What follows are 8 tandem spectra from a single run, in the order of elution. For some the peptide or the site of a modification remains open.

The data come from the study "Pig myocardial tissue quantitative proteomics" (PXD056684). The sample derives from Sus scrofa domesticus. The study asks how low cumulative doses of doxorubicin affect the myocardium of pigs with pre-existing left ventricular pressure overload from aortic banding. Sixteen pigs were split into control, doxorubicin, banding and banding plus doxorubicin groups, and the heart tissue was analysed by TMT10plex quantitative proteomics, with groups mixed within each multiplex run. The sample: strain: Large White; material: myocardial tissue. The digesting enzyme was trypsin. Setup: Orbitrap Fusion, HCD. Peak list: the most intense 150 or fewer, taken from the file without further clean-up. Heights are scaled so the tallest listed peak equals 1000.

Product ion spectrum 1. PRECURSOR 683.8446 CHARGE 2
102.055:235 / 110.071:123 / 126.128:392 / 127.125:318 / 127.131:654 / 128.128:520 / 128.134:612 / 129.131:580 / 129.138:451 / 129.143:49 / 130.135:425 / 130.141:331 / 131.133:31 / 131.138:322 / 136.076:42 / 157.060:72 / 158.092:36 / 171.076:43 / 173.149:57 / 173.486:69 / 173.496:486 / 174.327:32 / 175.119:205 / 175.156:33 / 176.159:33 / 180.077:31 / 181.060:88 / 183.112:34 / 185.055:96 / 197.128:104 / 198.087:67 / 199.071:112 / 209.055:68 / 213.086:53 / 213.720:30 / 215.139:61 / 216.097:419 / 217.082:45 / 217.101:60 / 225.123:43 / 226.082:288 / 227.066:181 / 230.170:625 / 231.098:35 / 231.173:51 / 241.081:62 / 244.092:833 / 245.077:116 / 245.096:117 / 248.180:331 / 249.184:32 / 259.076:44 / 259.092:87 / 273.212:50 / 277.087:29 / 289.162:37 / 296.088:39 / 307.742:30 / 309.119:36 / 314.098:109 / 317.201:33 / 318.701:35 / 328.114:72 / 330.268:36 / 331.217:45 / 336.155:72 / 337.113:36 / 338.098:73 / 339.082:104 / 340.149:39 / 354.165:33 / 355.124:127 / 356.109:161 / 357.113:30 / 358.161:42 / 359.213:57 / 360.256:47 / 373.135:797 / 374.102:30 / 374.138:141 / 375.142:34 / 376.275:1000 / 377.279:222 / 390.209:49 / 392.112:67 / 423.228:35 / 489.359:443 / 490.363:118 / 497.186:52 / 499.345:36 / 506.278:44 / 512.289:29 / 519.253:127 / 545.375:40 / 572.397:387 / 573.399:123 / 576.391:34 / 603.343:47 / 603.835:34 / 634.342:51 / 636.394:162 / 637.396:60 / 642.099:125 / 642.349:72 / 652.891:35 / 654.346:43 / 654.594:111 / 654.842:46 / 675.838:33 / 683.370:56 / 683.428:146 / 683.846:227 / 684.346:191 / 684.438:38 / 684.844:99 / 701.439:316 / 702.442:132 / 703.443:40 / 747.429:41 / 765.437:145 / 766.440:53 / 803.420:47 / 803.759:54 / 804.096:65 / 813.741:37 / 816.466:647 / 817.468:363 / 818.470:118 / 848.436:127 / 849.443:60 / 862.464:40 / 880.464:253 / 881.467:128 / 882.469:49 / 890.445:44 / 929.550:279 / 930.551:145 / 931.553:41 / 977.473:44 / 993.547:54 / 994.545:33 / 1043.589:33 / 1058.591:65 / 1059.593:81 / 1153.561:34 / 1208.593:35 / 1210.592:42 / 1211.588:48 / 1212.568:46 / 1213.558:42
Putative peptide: [TMT6plex]-EFQVDETNR
Probability correct: 0.90
Also possible: none close
Neutral mass: 1365.675 Da
Annotation:
- y1, 175.119
- y2, 289.162
- y3, 390.209
- y4, 519.253
- b1, 359.213
- b2, 506.278
- b3, 634.342
- b5, 848.436
- b6, 977.473
- y1-NH3, 158.092
- a1, 331.217
- precursor++, 683.846
- imm(E), 102.055
- intact tag, 230.170
- reporter, 126.128
- reporter, 127.125
- reporter, 127.131
- reporter, 128.128
- reporter, 128.134
- reporter, 129.131
- reporter, 129.138
- reporter, 129.143
- reporter, 130.135
- reporter, 130.141
- reporter, 131.133
- reporter, 131.138
- intact tag iso1, 231.173
- precursor++ iso1, 684.346
- precursor++ iso2, 684.844
- b5 iso1, 849.443

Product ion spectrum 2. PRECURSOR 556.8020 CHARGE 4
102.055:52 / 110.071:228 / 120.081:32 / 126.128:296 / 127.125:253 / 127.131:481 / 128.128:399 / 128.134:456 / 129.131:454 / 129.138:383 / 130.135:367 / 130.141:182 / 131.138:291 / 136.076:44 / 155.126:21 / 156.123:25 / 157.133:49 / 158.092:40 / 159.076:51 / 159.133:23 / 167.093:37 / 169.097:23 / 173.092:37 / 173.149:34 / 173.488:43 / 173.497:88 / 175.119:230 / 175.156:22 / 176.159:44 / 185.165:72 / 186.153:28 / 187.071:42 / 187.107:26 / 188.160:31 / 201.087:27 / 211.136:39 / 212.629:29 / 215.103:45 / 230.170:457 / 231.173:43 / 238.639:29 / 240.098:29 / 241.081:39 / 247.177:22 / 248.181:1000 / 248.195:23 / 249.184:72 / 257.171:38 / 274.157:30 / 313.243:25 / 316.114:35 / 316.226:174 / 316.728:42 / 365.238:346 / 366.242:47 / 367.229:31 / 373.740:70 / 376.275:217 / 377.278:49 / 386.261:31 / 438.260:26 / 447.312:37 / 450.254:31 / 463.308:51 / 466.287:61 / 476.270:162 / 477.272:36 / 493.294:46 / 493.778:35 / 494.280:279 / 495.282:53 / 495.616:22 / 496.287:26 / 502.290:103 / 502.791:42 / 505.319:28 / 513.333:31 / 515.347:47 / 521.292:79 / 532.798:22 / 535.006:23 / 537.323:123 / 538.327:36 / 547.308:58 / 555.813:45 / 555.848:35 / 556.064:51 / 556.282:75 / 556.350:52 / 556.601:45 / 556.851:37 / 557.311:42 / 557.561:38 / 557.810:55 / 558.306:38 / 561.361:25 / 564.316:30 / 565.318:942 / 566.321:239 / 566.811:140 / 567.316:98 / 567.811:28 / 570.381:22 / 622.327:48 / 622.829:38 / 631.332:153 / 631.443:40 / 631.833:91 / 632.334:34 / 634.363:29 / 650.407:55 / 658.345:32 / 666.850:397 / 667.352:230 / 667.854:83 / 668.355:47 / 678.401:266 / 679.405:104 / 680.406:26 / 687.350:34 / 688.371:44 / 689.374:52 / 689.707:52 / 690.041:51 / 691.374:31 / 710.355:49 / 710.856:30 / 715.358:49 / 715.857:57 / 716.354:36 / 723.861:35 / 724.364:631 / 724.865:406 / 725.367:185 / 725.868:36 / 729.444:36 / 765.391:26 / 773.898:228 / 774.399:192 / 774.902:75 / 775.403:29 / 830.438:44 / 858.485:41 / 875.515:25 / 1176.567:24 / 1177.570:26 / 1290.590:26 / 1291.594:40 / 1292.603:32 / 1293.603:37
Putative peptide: [TMT6plex]-YTALVDAEEQEDVK[TMT6plex]R
Probability correct: 0.99
Also possible: none close
Neutral mass: 2223.179 Da
Annotation:
- y1, 175.119
- y3, 631.443
- y3++, 316.226
- y4++, 373.740
- y5, 875.515
- y5++, 438.260
- y6++, 502.290
- y7++, 566.811
- y8++, 631.332
- y9++, 666.850
- y10++, 724.364
- y11++, 773.898
- y12++, 830.438
- b2, 494.280
- b3, 565.318
- b4, 678.401
- y1-NH3, 158.092
- y2-NH3, 515.347
- y4-NH3, 729.444
- y5-NH3, 858.485
- y6-NH3++, 493.778
- y8-H2O++, 622.327
- y10-H2O++, 715.358
- y10-NH3++, 715.857
- y11-NH3++, 765.391
- b2-H2O, 476.270
- b3-H2O, 547.308
- a1, 365.238
- a2, 466.287
- a3, 537.323
- a4, 650.407
- int(DA-CO), 159.076
- int(TA), 173.092
- int(DA), 187.071
- int(VD-CO), 187.107
- int(AE), 201.087
- int(VD), 215.103
- int(DAE), 316.114
- imm(E), 102.055
- imm(Y), 136.076
- intact tag, 230.170
- reporter, 126.128
- reporter, 127.125
- reporter, 127.131
- reporter, 128.128
- reporter, 128.134
- reporter, 129.131
- reporter, 129.138
- reporter, 130.135
- reporter, 130.141
- reporter, 131.138
- intact tag iso1, 231.173
- y3++ iso1, 316.728
- a1 iso1, 366.242
- b2-H2O iso1, 477.272
- b2 iso1, 495.282
- b2 iso2, 496.287
- y6++ iso1, 502.791
- a3 iso1, 538.327
- b3 iso1, 566.321
- y7++ iso1, 567.316
- y8-H2O++ iso1, 622.829
- y8++ iso1, 631.833
- y8++ iso2, 632.334
- y9++ iso1, 667.352
- y9++ iso2, 667.854
- y9++ iso3, 668.355
- b4 iso1, 679.405
- b4 iso2, 680.406
- y10-NH3++ iso1, 716.354
- y10++ iso1, 724.865
- y10++ iso2, 725.367
- y10++ iso3, 725.868
- y11++ iso1, 774.399
- y11++ iso2, 774.902
- y11++ iso3, 775.403

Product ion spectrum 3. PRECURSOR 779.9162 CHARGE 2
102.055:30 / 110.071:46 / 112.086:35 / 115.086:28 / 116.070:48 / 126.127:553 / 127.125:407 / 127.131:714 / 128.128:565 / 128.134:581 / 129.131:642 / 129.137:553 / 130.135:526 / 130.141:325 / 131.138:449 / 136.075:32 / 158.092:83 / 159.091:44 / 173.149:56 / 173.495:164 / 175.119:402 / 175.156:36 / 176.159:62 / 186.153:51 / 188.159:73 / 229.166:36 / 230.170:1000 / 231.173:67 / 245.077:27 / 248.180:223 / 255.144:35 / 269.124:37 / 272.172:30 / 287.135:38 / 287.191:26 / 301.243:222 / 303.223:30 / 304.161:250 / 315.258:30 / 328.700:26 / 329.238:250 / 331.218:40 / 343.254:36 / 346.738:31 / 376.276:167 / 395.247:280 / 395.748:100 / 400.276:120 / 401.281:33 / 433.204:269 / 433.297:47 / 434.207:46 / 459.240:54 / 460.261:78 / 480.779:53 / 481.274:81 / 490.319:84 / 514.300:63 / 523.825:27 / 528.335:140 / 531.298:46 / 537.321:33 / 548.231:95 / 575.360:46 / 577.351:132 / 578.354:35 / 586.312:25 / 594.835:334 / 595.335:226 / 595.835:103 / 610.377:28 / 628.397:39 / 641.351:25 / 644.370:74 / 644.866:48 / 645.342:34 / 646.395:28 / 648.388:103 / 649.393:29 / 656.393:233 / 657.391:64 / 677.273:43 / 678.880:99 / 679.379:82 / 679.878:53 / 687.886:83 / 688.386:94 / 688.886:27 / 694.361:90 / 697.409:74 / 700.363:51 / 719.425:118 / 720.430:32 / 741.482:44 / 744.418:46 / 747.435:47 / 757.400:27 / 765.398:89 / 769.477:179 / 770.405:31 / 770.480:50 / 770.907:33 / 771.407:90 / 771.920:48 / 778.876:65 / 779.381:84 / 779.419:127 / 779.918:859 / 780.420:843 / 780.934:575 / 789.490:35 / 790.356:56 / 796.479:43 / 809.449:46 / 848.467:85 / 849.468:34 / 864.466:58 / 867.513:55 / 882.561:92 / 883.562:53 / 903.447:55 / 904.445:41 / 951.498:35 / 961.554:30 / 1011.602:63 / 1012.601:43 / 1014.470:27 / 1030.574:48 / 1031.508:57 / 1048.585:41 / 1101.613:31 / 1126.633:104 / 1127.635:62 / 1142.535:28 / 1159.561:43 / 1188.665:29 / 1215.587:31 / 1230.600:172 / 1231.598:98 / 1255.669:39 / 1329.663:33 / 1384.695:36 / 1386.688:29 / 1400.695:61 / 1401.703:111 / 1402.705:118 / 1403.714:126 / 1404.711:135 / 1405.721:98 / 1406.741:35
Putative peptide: [TMT6plex]-VAQQLLEDEER
Probability correct: 0.99
Also possible: none close
Neutral mass: 1557.818 Da
Annotation:
- y1, 175.119
- y2, 304.161
- y3, 433.204
- y4, 548.231
- y5, 677.273
- y6, 790.356
- y7, 903.447
- y8, 1031.508
- y9, 1159.561
- y10, 1230.600
- b1, 329.238
- b2, 400.276
- b3, 528.335
- b4, 656.393
- b5, 769.477
- b6, 882.561
- b7, 1011.602
- b8, 1126.633
- b9, 1255.669
- y1-NH3, 158.092
- y2-NH3, 287.135
- y8-NH3, 1014.470
- y9-NH3, 1142.535
- a1, 301.243
- a4, 628.397
- a5, 741.482
- precursor-H2O++, 770.907
- precursor-NH3++, 771.407
- precursor++, 779.918
- imm(E), 102.055
- imm(R-NH3), 112.086
- intact tag, 230.170
- reporter, 126.127
- reporter, 127.125
- reporter, 127.131
- reporter, 128.128
- reporter, 128.134
- reporter, 129.131
- reporter, 129.137
- reporter, 130.135
- reporter, 130.141
- reporter, 131.138
- intact tag iso1, 231.173
- b2 iso1, 401.281
- y3 iso1, 434.207
- b4 iso1, 657.391
- b5 iso1, 770.480
- precursor++ iso1, 780.420
- b6 iso1, 883.562
- y7 iso1, 904.445
- b7 iso1, 1012.601
- b8 iso1, 1127.635
- y10 iso1, 1231.598

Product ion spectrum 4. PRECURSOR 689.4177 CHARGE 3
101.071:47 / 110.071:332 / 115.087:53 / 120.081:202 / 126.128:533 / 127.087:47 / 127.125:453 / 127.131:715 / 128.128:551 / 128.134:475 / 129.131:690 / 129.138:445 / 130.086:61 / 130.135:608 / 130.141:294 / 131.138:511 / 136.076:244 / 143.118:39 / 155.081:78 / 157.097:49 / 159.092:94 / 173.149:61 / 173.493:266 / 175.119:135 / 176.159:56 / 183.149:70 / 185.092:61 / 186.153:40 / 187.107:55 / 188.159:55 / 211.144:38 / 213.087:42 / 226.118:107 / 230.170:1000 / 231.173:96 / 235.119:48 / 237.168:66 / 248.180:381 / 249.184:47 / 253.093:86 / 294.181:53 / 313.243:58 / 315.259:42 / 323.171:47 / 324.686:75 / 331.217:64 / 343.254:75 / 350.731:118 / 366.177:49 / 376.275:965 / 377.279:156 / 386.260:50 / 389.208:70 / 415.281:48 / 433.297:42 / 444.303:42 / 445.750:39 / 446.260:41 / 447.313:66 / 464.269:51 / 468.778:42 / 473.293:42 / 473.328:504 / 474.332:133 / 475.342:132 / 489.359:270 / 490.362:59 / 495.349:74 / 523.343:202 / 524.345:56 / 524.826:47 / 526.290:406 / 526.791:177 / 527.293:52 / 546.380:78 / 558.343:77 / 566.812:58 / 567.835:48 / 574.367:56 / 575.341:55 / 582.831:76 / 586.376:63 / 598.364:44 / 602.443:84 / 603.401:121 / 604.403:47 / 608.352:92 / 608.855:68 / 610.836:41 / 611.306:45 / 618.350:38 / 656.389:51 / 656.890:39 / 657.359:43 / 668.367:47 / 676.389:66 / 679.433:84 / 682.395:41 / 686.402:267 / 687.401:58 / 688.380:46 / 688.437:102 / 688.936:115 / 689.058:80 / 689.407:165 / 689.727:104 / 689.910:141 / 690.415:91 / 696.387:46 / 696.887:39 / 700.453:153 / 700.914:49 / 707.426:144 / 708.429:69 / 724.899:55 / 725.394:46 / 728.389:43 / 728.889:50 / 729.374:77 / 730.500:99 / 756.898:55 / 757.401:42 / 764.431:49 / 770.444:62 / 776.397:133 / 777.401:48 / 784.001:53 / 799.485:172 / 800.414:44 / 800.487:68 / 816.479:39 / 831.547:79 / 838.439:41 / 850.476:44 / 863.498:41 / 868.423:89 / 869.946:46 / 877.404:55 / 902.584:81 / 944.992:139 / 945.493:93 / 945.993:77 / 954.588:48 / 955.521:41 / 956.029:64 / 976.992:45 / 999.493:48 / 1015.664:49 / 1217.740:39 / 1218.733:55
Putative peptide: [TMT6plex]-NTLQLHDLATGALLK[TMT6plex]
Probability correct: 0.98
Also possible: none close
Neutral mass: 2065.231 Da
Annotation:
- y1, 376.275
- y2, 489.359
- y3, 602.443
- y5, 730.500
- y6, 831.547
- y7, 902.584
- y8, 1015.664
- b3, 558.343
- b4, 686.402
- b5, 799.485
- b6++, 468.778
- b7++, 526.290
- b8++, 582.831
- b9++, 618.350
- int(LHD), 366.177
- imm(Q), 101.071
- imm(H), 110.071
- intact tag, 230.170
- reporter, 126.128
- reporter, 127.125
- reporter, 127.131
- reporter, 128.128
- reporter, 128.134
- reporter, 129.131
- reporter, 129.138
- reporter, 130.135
- reporter, 130.141
- reporter, 131.138
- intact tag iso1, 231.173
- y1 iso1, 377.279
- y2 iso1, 490.362
- b7++ iso1, 526.791
- b7++ iso2, 527.293
- b4 iso1, 687.401
- b5 iso1, 800.487

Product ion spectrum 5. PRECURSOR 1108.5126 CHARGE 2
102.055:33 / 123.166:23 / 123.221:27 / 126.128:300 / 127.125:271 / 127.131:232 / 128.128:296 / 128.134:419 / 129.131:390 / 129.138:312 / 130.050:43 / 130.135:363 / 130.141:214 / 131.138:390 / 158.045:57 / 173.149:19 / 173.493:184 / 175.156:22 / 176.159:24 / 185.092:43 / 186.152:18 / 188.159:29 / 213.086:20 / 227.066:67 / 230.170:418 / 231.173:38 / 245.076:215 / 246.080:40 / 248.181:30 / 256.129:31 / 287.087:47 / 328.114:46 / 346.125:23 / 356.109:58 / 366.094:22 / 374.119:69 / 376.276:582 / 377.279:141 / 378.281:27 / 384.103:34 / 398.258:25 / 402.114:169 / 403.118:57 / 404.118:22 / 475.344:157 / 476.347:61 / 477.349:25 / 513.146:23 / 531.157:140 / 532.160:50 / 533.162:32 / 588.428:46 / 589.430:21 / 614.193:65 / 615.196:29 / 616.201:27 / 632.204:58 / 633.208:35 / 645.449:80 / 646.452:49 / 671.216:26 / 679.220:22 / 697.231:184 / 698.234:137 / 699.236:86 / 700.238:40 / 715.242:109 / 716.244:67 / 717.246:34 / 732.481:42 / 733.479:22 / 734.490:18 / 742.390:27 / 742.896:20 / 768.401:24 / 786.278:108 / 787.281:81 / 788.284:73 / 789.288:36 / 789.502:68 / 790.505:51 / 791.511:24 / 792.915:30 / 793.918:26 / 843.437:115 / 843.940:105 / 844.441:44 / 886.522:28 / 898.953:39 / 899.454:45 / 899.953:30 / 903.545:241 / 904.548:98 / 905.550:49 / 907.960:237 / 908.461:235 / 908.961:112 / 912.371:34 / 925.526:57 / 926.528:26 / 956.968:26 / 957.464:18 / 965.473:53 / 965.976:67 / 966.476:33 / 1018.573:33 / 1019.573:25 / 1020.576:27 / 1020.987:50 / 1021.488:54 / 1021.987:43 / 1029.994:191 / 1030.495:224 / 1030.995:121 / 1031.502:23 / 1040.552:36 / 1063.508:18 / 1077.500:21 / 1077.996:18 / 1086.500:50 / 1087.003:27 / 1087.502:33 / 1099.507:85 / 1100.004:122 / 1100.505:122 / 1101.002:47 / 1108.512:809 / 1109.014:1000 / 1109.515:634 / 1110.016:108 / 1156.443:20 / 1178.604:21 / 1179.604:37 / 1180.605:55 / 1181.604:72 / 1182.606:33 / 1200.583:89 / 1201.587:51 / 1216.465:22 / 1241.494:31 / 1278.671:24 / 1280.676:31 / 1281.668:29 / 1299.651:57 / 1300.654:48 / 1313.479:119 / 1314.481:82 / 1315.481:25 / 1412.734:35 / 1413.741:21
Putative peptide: [Acetyl]-DEWGYRC[Carbamidomethyl]RFHEDFK[TMT6plex]
Probability correct: 0.60
Also possible: none close
Neutral mass: 2215.011 Da
Annotation:
- y1, 376.276
- y12++, 965.473
- y13++, 1029.994
- b1, 158.045
- b2, 287.087
- y13-H2O++, 1020.987
- b13-NH3++, 912.371
- precursor-H2O++, 1099.507
- precursor++, 1108.512
- imm(E), 102.055
- intact tag, 230.170
- reporter, 126.128
- reporter, 127.125
- reporter, 127.131
- reporter, 128.128
- reporter, 128.134
- reporter, 129.131
- reporter, 129.138
- reporter, 130.135
- reporter, 130.141
- reporter, 131.138
- intact tag iso1, 231.173
- y1 iso1, 377.279
- y1 iso2, 378.281
- y12++ iso1, 965.976
- y12++ iso2, 966.476
- y13-H2O++ iso1, 1021.488
- y13-H2O++ iso2, 1021.987
- y13++ iso1, 1030.495
- y13++ iso2, 1030.995
- y13++ iso3, 1031.502
- precursor-H2O++ iso1, 1100.004
- precursor-H2O++ iso2, 1100.505
- precursor-H2O++ iso3, 1101.002
- precursor++ iso1, 1109.014
- precursor++ iso2, 1109.515
- precursor++ iso3, 1110.016

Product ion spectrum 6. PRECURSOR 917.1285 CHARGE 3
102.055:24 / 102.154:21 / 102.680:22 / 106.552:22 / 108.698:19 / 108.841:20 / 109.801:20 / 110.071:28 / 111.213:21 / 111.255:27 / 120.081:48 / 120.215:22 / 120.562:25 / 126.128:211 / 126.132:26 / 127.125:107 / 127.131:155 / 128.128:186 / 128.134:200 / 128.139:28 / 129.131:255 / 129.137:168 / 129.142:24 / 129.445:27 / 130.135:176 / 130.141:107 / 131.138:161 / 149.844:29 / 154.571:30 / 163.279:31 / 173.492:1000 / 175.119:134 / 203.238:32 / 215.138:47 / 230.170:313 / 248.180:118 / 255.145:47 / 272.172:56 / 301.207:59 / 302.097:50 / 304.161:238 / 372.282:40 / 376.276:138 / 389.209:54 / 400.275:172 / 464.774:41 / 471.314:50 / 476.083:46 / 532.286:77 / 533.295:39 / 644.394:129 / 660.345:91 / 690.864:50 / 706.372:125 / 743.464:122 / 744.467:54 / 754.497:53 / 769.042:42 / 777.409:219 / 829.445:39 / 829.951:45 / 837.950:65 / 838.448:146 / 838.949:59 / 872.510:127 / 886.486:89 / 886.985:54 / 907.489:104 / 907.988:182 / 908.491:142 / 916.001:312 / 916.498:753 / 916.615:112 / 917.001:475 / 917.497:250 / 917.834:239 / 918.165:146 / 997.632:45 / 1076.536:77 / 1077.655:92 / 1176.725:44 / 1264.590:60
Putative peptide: [TMT6plex]-AVPFVEGEDAQITC[Carbamidomethyl]TIEGAPYPR
Probability correct: 0.90
Also possible: none close
Neutral mass: 2748.364 Da
Annotation:
- y1, 175.119
- y2, 272.172
- y4, 532.286
- y6, 660.345
- y11, 1264.590
- b1, 301.207
- b2, 400.275
- b4, 644.394
- b5, 743.464
- b6, 872.510
- y2-NH3, 255.145
- a2, 372.282
- int(GED), 302.097
- imm(E), 102.055
- imm(F), 120.081
- intact tag, 230.170
- reporter, 126.128
- reporter, 126.132
- reporter, 127.125
- reporter, 127.131
- reporter, 128.128
- reporter, 128.134
- reporter, 128.139
- reporter, 129.131
- reporter, 129.137
- reporter, 129.142
- reporter, 130.135
- reporter, 130.141
- reporter, 131.138
- b5 iso1, 744.467

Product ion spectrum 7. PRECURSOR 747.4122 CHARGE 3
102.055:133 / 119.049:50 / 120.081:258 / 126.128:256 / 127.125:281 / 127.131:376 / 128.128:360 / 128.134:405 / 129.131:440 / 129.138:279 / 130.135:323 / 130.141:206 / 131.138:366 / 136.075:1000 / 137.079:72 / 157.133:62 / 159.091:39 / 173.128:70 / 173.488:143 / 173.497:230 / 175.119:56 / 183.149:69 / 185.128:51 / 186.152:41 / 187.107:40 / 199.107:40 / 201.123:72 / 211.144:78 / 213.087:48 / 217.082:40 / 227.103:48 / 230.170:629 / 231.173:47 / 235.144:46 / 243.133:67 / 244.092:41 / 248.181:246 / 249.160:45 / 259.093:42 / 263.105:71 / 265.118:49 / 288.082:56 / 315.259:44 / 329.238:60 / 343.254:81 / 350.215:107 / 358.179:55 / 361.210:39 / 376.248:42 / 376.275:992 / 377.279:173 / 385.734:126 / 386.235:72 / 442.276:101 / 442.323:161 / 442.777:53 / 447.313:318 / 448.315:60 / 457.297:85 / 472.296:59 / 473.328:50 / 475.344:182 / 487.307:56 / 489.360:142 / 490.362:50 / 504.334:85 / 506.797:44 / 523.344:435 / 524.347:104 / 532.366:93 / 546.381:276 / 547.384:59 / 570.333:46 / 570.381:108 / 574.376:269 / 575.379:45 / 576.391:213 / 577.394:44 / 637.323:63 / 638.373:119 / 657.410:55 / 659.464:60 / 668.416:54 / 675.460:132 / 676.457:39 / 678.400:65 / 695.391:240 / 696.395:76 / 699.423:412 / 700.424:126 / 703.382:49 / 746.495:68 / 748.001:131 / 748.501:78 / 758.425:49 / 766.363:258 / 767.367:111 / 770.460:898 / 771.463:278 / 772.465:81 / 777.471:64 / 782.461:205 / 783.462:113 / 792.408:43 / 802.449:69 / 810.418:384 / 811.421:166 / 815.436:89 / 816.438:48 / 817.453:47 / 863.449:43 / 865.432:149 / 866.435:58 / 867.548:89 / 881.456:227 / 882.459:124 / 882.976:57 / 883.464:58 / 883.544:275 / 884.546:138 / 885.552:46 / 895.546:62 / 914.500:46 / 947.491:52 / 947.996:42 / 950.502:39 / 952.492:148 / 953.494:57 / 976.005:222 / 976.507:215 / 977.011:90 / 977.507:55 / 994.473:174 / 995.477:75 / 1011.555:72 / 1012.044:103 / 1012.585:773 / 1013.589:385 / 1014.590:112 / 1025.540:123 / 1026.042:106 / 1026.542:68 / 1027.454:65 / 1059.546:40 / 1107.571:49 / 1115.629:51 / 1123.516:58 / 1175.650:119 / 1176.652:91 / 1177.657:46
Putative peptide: [TMT6plex]-LNLEAIEYLAADGDFK[TMT6plex]
Probability correct: 0.99
Also possible: none close
Neutral mass: 2239.215 Da
Annotation:
- y1, 376.275
- y2, 523.344
- y3, 638.373
- y4, 695.391
- y5, 810.418
- y6, 881.456
- y7, 952.492
- b1, 343.254
- b2, 457.297
- b3, 570.381
- b4, 699.423
- b5, 770.460
- b6, 883.544
- b7, 1012.585
- b8, 1175.650
- y5-H2O, 792.408
- y6-H2O, 863.449
- a1, 315.259
- int(AI-CO), 157.133
- int(AI), 185.128
- int(LE), 243.133
- int(ADG), 244.092
- int(DGD), 288.082
- imm(E), 102.055
- imm(F), 120.081
- imm(Y), 136.075
- intact tag, 230.170
- reporter, 126.128
- reporter, 127.125
- reporter, 127.131
- reporter, 128.128
- reporter, 128.134
- reporter, 129.131
- reporter, 129.138
- reporter, 130.135
- reporter, 130.141
- reporter, 131.138
- imm(Y) iso1, 137.079
- intact tag iso1, 231.173
- y1 iso1, 377.279
- y2 iso1, 524.347
- y4 iso1, 696.395
- b4 iso1, 700.424
- b5 iso1, 771.463
- b5 iso2, 772.465
- y5 iso1, 811.421
- y6 iso1, 882.459
- y6 iso2, 883.464
- b6 iso1, 884.546
- b6 iso2, 885.552
- y7 iso1, 953.494
- b7 iso1, 1013.589
- b7 iso2, 1014.590
- b8 iso1, 1176.652
- b8 iso2, 1177.657

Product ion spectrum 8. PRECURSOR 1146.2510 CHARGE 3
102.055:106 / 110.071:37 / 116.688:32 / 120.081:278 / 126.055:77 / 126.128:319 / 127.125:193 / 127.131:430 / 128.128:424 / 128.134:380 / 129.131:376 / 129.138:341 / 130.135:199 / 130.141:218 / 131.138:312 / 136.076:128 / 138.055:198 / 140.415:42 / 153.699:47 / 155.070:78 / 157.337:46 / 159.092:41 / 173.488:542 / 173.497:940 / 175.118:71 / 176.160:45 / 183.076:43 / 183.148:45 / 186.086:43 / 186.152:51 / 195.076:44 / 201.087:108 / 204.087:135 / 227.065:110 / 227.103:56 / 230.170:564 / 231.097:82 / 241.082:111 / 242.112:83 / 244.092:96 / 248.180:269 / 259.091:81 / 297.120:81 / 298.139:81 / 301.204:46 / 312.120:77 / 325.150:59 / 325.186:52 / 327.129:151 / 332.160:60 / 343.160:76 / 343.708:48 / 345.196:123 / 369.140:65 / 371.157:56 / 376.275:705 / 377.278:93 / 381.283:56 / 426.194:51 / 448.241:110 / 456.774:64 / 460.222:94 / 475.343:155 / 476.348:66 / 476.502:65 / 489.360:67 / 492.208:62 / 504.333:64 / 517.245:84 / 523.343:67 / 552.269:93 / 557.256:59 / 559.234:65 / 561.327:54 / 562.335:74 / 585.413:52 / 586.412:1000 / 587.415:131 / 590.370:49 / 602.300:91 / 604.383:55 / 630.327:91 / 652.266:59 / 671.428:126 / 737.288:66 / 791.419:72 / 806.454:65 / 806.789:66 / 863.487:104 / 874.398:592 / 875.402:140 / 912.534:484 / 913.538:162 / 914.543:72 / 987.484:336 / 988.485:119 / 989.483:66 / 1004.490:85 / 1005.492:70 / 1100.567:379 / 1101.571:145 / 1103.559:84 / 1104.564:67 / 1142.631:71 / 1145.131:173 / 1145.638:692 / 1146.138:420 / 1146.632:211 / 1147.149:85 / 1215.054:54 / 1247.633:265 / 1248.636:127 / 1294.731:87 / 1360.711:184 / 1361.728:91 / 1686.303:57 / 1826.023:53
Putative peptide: [TMT6plex]-DDGLEDLLFLPSGTTDASAFTEPNDPLK[TMT6plex]
Probability correct: 0.99
Also possible: none close
Neutral mass: 3435.731 Da
Annotation:
- y1, 376.275
- y2, 489.360
- y3, 586.412
- y6, 912.534
- y6++, 456.774
- y8, 1142.631
- b1, 345.196
- b2, 460.222
- b3, 517.245
- b4, 630.327
- b6, 874.398
- b7, 987.484
- b8, 1100.567
- b9, 1247.633
- b10, 1360.711
- int(PSG), 242.112
- int(PND), 327.129
- int(PSGT), 343.160
- int(PSGTTD), 559.234
- imm(E), 102.055
- imm(F), 120.081
- intact tag, 230.170
- reporter, 126.128
- reporter, 127.125
- reporter, 127.131
- reporter, 128.128
- reporter, 128.134
- reporter, 129.131
- reporter, 129.138
- reporter, 130.135
- reporter, 130.141
- reporter, 131.138
- y1 iso1, 377.278
- y3 iso1, 587.415
- b6 iso1, 875.402
- y6 iso1, 913.538
- y6 iso2, 914.543
- b7 iso1, 988.485
- b7 iso2, 989.483
- b8 iso1, 1101.571
- b9 iso1, 1248.636